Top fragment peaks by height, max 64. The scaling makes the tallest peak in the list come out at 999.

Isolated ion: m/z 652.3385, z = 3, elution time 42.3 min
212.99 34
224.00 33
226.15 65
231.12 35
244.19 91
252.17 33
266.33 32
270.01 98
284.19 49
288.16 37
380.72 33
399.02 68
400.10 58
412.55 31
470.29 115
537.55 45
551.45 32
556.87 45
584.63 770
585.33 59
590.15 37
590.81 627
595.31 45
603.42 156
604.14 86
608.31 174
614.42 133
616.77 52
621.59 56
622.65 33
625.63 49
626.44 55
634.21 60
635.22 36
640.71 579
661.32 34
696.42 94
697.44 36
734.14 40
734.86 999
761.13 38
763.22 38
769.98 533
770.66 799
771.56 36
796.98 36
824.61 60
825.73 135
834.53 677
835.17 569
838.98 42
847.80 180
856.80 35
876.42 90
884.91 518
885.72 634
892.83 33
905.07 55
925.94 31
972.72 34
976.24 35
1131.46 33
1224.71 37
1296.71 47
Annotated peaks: y2 at 244.19 | y4 at 470.29 | y6 at 696.42 | y7 at 824.61 | y10^2 at 603.42 | y12^2 at 734.86 | y13^2 at 769.98 | y14^2 at 834.53 | y15^2 at 884.91 | y15^3 at 590.81 | y16^3 at 614.42 | b3 at 288.16 | b10 at 1131.46 | b16^2 at 905.07 | y2-H2O at 226.15 | y14-H2O^2 at 825.73 | b3-H2O at 270.01 | b15-H2O^2 or b15-NH3^2 at 847.80 | y15-NH3^2 or y15-H2O^2 at 876.42 | y6 iso1 at 697.44
Candidate sequences:
1) DATEAFDMLHKPEIIPK - 0.99
Modified residues: none; Elemental formula: C88H139N21O27S; Monoisotopic mass: 1953.9870 Da; Precursor mass error: +3.4 ppm; Cleavages seen: 11 of 16

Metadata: Experimental condition: organism: Thraustochytrium sp; strain: ATCC 26185; material: cells; treatment: NaCl 0 g/L. The sample was digested using trypsin. For these spectra the fragmentation method was CID. Fragment tolerance: 0.5 m/z.